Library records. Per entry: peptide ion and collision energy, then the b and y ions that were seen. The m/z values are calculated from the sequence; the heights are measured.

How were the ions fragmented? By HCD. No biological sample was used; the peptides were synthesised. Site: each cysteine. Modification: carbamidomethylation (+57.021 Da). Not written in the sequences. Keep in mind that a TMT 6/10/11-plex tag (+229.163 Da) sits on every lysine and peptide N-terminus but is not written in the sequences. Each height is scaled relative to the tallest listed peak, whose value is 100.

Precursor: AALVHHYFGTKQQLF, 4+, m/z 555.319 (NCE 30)
  166.086 28 "y1"
  279.170 13 "y2"
  361.232 3 "b5++"
  372.244 1 "b2"
  390.220 1 "b8+++"
  409.228 3 "b9+++"
  429.761 22 "b6++"
  442.910 2 "b10+++"
  485.328 3 "b3"
  497.300 4 "y6++"
  511.293 24 "b7++"
  561.996 63 "b11+++"
  584.397 7 "b4"
  584.827 11 "b8++"
  599.345 3 "y8++"
  604.682 52 "b12+++"
  613.338 8 "b9++"
  647.368 100 "b13+++"
  663.861 2 "b10++"
  685.063 20 "b14+++"
  721.456 14 "b5"

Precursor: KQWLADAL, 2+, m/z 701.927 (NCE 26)
  203.139 1 "y2"
  507.829 18 "b4++"
  543.347 17 "b5++"
  587.428 2 "b1"
  600.861 100 "b6++"
  636.379 35 "b7++"
  715.487 1 "b2"

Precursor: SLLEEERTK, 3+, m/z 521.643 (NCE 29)
  317.216 15 "y3++"
  376.276 7 "y1"
  381.737 100 "y4++"
  430.286 5 "b2"
  446.258 28 "y5++"
  477.323 11 "y2"
  510.780 1 "y6++"
  543.370 8 "b3"
  543.803 8 "b7++"
  567.322 3 "y7++"
  594.327 3 "b8++"
  623.864 4 "y8++"
  672.413 19 "b4"
  801.456 35 "b5"
  930.498 5 "b6"

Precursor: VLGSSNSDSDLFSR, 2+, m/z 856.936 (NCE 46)
  175.119 80 "y1"
  262.151 22 "y2"
  329.239 100 "b1"
  409.219 13 "y3"
  442.323 32 "b2"
  499.344 28 "b3"
  522.303 74 "y4"
  586.376 22 "b4"
  637.330 3 "y5"
  673.408 11 "b5"
  724.362 20 "y6"
  787.451 8 "b6"
  839.389 2 "y7"
  874.483 1 "b7"
  926.421 1 "y8"
  989.510 5 "b8"
  1191.569 5 "b10"
  1271.550 1 "y12"

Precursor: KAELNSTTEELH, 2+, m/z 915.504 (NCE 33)
  156.077 71 "y1"
  269.161 20 "y2"
  398.203 6 "y3"
  527.246 4 "y4"
  551.337 5 "b6++"
  587.428 19 "b1"
  601.861 10 "b7++"
  628.294 3 "y5"
  652.385 11 "b8++"
  658.465 3 "b2"
  716.906 41 "b9++"
  781.427 100 "b10++"
  787.508 8 "b3"
  837.969 33 "b11++"
  900.592 6 "b4"
  1014.635 7 "b5"
  1101.667 3 "b6"
  1202.714 5 "b7"
  1243.580 2 "y11"
  1303.762 2 "b8"
  1432.805 7 "b9"
  1561.847 13 "b10"
  1674.931 7 "b11"